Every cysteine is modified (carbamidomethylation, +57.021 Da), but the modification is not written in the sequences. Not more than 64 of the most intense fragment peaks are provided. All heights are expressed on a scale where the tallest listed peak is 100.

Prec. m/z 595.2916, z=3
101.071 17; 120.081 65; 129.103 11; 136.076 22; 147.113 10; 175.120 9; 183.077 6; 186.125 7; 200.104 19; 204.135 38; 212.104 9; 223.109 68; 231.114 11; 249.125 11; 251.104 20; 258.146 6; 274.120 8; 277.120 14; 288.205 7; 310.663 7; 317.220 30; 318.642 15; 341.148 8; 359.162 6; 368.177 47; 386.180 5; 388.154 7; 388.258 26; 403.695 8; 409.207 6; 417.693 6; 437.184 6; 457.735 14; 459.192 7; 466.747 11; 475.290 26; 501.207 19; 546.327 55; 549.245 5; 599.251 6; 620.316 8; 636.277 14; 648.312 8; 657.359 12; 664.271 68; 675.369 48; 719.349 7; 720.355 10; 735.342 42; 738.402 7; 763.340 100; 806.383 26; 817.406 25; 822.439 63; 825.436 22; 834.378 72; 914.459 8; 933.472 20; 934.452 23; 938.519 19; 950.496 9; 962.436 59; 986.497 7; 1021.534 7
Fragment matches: 147.113 [y(1)+], 204.135 [y(2)+], 317.220 [y(3)+], 388.258 [y(4)+], 475.290 [y(5)+], 546.327 [y(6)+], 675.369 [y(7)+], 822.439 [y(8)+], 950.496 [y(9)+], 1021.534 [y(10)+], 386.180 [b(4)+], 501.207 [b(5)+], 251.104 [b(5)++], 664.271 [b(6)+], 763.340 [b(7)+], 834.378 [b(8)+], 417.693 [b(8)++], 962.436 [b(9)+], 129.103 [y(1)-H2O+], 186.125 [y(2)-H2O+], 657.359 [y(7)-H2O+], 933.472 [y(9)-NH3+], 466.747 [y(9)-H2O++], 636.277 [a(6)+], 735.342 [a(7)+], 806.383 [a(8)+], 200.104 [internal AQ], 249.125 [internal FE-CO], 277.120 [internal FE], 101.071 [immonium Q], 120.081 [immonium F], 136.076 [immonium Y]
Proposed peptide: DGGRDYVAQFEASALGK (prob. 0.99)
Mods: none; Formula: C77H118N22O27; Calculated mass: 1782.8537 Da; Share of listed intensity explained: 70%; Cleavages seen: 13 of 16; Protein's organism: Zalophus californianus; Order not shown by the fragments: D1-R4

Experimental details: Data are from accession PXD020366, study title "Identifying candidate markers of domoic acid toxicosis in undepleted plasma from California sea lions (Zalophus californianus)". organism=Zalophus californianus. Experimental condition: material: plasma, undepleted. The digestion used trypsin. MS/MS acquired on Orbitrap Fusion Lumos.